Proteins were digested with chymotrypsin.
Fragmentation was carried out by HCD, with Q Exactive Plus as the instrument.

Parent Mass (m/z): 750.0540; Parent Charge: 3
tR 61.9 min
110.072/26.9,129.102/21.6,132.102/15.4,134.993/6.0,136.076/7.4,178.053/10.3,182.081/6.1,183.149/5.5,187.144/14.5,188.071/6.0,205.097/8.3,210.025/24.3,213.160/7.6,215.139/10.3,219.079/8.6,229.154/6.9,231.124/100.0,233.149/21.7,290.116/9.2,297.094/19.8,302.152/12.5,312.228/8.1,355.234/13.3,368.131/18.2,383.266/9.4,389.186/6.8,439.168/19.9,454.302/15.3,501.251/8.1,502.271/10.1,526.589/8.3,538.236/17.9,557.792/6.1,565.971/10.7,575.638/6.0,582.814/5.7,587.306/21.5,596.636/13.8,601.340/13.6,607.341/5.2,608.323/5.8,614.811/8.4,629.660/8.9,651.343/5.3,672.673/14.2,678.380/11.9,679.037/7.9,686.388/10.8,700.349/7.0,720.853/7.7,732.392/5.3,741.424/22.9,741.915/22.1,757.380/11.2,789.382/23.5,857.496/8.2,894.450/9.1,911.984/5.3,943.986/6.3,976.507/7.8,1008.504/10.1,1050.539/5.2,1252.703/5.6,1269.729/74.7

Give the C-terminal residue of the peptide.
Leucine or isoleucine, symbol L/I.

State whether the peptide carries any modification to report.
Reportable modification: yes; oxidation on M1 and oxidation on M2.

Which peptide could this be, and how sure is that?
M[+15.9949]M[+15.9949]AKKHLEINPDHPIVETL
Confidence: high

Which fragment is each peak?
110.072: immonium H | 132.102: y1 | 215.139: y2-18 | 233.149: y2 | 501.251: b8^2 | 557.792: b9^2 | 614.811: b10^2 | 720.853: b12^2 | 789.382: b13^2 | 894.450: b15^2 | 943.986: b16^2 | 1008.504: b17^2